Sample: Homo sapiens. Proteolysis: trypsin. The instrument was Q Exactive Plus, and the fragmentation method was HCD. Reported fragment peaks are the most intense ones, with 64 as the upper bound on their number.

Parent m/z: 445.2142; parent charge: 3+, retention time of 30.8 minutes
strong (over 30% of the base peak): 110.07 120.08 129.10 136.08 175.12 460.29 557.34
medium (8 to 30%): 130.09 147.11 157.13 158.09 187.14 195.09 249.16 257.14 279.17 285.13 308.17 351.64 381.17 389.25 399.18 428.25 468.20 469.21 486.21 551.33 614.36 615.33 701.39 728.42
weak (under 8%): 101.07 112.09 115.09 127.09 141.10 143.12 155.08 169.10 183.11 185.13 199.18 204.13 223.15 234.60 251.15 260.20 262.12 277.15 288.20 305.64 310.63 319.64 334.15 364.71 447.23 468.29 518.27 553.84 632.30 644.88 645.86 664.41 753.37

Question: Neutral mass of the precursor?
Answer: Applying (m/z − 1.00728) × 3 yields 1332.621 Da.

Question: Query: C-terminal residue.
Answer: R (arginine).

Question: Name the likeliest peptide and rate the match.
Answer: {"HFNSM[+15.9949]SGPATLR": "99%"}

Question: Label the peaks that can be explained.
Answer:
mz,ion
175.12,y(1)
288.20,y(2)
389.25,y(3)
460.29,y(4)
557.34,y(5)
279.17,y(5)^2
614.36,y(6)
701.39,y(7)
285.13,b(2)
399.18,b(3)
486.21,b(4)
158.09,y(1)-17
381.17,b(3)-18
468.20,b(4)-18
234.60,b(4)-18^2
351.64,b(6)-18^2
257.14,a(2)
127.09,int. GP-28
141.10,int. PA-28
155.08,int. GP
169.10,int. PA
110.07,imm(H)
112.09,imm(R-17)
120.08,imm(F)